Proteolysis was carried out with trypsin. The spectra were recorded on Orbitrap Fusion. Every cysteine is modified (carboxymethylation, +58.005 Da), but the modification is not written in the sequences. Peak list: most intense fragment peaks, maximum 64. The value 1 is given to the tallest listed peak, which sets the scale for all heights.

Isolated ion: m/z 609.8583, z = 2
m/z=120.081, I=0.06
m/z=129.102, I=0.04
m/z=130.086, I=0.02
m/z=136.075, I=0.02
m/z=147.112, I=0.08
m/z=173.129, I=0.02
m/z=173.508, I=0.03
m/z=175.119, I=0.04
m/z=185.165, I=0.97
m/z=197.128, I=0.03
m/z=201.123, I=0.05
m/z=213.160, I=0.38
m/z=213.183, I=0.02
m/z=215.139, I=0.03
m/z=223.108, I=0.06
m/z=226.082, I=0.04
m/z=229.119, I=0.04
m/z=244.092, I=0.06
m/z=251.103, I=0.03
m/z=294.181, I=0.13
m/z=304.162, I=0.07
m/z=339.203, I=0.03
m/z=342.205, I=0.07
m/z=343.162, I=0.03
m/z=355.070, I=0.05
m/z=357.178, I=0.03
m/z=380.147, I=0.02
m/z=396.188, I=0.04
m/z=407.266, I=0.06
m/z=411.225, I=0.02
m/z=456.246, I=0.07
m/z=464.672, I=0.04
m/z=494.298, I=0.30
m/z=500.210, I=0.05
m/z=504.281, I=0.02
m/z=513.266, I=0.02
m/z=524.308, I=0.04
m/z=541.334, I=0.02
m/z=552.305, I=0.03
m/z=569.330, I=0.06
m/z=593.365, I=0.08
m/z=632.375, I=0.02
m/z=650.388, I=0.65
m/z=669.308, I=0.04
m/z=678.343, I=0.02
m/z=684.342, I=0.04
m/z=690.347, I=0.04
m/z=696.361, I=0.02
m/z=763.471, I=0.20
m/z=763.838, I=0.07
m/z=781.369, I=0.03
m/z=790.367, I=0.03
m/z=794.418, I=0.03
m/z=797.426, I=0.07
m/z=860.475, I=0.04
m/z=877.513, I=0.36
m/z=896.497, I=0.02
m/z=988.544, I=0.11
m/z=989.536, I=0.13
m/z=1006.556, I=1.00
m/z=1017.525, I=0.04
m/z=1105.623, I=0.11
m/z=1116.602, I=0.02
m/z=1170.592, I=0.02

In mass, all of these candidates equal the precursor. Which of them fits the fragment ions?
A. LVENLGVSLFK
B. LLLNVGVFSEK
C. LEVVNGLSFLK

Which one? A, LVENLGVSLFK. The b and y ions that match come to 14 for A, 2 for B and 6 for C.

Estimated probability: 0.99
Peak annotations: 1006.556 is y9, 185.165 is a2, 650.388 is y6, 213.160 is b2, 877.513 is y8, 494.298 is y4, 763.471 is y7, 294.181 is y2, 989.536 is y9-17, 1105.623 is y10, 988.544 is y9-18, 593.365 is y5, 147.112 is y1, 456.246 is b4, 342.205 is b3, 407.266 is y3, 244.092 is int. EN, 569.330 is b5, 120.081 is Imm-F, 201.123 is int. SL, 129.102 is y1-18, 229.119 is int. VE, 226.082 is int. EN-18, 343.162 is int. VEN, 357.178 is int. ENL, 552.305 is b5-17, 173.129 is int. SL-28, 541.334 is a5, 130.086 is y1-17, 632.375 is y6-18